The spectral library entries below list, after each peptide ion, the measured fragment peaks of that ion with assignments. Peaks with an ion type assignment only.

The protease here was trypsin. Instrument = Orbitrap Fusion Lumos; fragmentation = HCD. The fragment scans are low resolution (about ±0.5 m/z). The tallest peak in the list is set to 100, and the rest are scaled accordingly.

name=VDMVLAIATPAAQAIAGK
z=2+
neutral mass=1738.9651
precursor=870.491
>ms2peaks
[1295.81, 23] = y14
[1183.72, 35] = y13 M+1
[1182.74, 46] = y13
[1112.65, 31] = y12 M+1
[1111.67, 48] = y12
[999.56, 43] = y11 M+1
[998.60, 95] = y11
[928.59, 35] = y10 M+1
[927.59, 55] = y10
[909.55, 14] = y10-H2O
[827.53, 43] = y9 M+1
[826.52, 100] = y9
[795.55, 12] = b8-H2O
[725.42, 13] = b7-H2O M+1
[724.37, 23] = b7-H2O
[658.47, 12] = y7
[630.40, 14] = b6 M+1
[629.40, 34] = b6
[611.36, 15] = b6-H2O
[601.33, 15] = a6
[587.37, 20] = y6
[558.28, 18] = b5
[540.30, 14] = b5-H2O
[459.34, 60] = y5
[445.27, 30] = b4
[427.31, 13] = b4-H2O
[417.24, 34] = a4
[346.17, 85] = b3
[328.15, 17] = b3-H2O
[275.13, 15] = y3
[215.16, 14] = b2
$$$$
How sure: 99%

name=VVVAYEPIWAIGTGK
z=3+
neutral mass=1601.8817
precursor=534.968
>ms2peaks
[943.62, 23] = y9 M+1
[942.58, 44] = y9
[871.50, 17] = b8
[845.54, 11] = y8
[759.44, 17] = b7 M+1
[758.42, 36] = b7
[732.49, 100] = y7
[662.41, 19] = b6 M+1
[661.39, 38] = b6
[547.34, 16] = y6 M+1
[546.41, 61] = y6
[532.32, 14] = b5
[504.38, 9] = a5
[476.30, 13] = y5 M+1
[475.33, 45] = y5
[471.98, 26] = y9++
[369.31, 19] = b4
[366.99, 18] = y7++
[362.25, 44] = y4
[344.26, 9] = y4-H2O
[305.23, 10] = y3
[298.30, 15] = b3
[204.12, 10] = y2
[199.15, 33] = b2
[171.11, 44] = a2
[159.11, 39] = imm(W)
$$$$
How sure: 99%

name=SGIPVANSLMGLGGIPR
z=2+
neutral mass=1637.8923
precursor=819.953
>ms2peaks
[1382.88, 50] = y14 M+1
[1381.86, 70] = y14
[1364.80, 4] = y14-NH3
[1285.75, 17] = y13 M+1
[1284.76, 22] = y13
[1186.65, 54] = y12 M+1
[1185.70, 100] = y12
[1168.71, 9] = y12-NH3
[1115.66, 29] = y11 M+1
[1114.64, 69] = y11
[1097.69, 5] = y11-NH3
[1001.63, 18] = y10 M+1
[1000.62, 39] = y10
[914.58, 11] = y9 M+1
[913.56, 29] = y9
[801.51, 18] = y8 M+1
[800.50, 54] = y8
[691.66, 88] = y14++
[682.73, 21] = y14-H2O++
[670.43, 15] = y7 M+1
[669.46, 48] = y7
[622.28, 4] = b7-NH3
[612.51, 5] = y6
[525.35, 4] = b6
[500.34, 6] = y5 M+1
[499.37, 27] = y5
[454.24, 5] = b5
[442.30, 5] = y4
[426.28, 6] = a5
[424.24, 4] = y4-H2O
[355.26, 8] = b4
[327.17, 4] = a4
[272.14, 24] = y2
[258.21, 5] = b3
[255.14, 4] = y2-NH3
[175.14, 3] = y1
$$$$
How sure: 99%